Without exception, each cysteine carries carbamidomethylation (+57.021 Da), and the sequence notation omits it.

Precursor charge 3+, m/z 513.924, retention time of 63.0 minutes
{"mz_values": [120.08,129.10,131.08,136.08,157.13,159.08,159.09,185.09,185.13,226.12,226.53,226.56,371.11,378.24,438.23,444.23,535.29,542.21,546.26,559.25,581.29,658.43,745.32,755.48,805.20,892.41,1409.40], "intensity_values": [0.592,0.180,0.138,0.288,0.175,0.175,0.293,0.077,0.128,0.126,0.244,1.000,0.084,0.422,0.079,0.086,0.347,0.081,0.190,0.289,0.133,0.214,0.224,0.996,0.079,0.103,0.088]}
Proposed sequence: RGETDWFLPQYK [90%]
Modified residues: none; Molecular formula: C72H102N18O20; Monoisotopic mass: 1538.7518 Da; Intensity explained: 34%; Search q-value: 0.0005; Protein match: NADP-dependent oxidoreductase domain-containing protein (FOMPIDRAFT_1054845, S8EYW1); Position in protein: 255-266; Order taken from the database: R1-D5, F7-L8, Q10-K12
Peak labels: 438.23 y_3 +QYK, 535.29 y_4 +P, 559.25 b_5, 745.32 b_6 +W, 129.10 y_1-18, 120.08 imm(F), 136.08 imm(Y), 159.09 imm(W)

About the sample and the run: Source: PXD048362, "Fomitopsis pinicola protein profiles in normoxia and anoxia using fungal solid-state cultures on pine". Sample: Fomitopsis pinicola. Digested with trypsin. MS used: Orbitrap Exploris 480.